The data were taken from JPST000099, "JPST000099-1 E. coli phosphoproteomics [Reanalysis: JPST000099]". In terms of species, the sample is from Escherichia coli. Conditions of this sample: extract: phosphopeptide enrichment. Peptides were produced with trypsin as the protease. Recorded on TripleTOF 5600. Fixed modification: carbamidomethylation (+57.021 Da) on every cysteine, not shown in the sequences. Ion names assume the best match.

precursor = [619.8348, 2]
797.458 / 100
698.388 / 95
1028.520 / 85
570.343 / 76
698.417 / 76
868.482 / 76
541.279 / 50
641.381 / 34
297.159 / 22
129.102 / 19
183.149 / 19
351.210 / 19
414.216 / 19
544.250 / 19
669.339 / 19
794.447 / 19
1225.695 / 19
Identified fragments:
183.149: a2
541.279: b5
570.343: y5
641.381: y6
669.339: b7
698.388: y7
797.458: y8
1028.520: y10
Best hit: PLCAVGAPAQVR, probability 90%
Calculated monoisotopic mass: 1237.6601 Da | Cleavages seen: 5 of 11 | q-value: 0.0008 | Neutral mass: 1237.655 Da | Residues whose order the peaks leave open: P1-L2, C3-A4, P8-R12